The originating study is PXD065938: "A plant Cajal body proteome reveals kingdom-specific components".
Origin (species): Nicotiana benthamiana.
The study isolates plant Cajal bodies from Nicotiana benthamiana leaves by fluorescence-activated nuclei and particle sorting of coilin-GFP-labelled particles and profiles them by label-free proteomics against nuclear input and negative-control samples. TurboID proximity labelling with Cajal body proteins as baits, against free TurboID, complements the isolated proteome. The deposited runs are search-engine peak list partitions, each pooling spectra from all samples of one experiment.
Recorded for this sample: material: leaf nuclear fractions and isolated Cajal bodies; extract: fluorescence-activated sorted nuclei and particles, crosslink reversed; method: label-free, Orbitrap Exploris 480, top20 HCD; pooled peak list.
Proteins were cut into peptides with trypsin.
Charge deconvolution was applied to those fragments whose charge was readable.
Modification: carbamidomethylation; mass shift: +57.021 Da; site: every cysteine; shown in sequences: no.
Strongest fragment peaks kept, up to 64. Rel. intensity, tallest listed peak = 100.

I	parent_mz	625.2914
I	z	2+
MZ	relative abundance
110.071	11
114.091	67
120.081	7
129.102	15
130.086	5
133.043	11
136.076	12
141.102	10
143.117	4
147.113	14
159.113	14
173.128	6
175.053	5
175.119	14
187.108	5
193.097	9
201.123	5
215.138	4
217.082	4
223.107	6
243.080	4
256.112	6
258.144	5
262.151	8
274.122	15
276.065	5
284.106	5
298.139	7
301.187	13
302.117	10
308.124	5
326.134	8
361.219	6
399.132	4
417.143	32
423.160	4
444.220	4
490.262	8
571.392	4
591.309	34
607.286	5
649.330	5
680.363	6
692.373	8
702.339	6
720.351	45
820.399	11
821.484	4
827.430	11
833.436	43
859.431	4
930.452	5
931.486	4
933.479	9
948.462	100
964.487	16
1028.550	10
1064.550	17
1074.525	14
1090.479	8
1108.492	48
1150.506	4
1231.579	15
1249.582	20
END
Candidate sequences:
1. [Acetyl]-VCDLETEVSR (confidence 0.75)
Precursor neutral mass: 1248.568 Da
Assignments:
- a1, 114.091
- Imm-C(cam), 133.043
- internal VS-28, 159.113
- y1, 175.119
- internal VS, 187.108
- y2, 262.151
- a2, 274.122
- internal CD, 276.065
- b2-18, 284.106
- b2, 302.117
- y3, 361.219
- b3-18, 399.132
- b3, 417.143
- y4, 490.262
- y5, 591.309
- y6-18, 702.339
- y6, 720.351
- y7, 833.436
- y8-18, 930.452
- y8, 948.462
- y9-18, 1090.479
- y9, 1108.492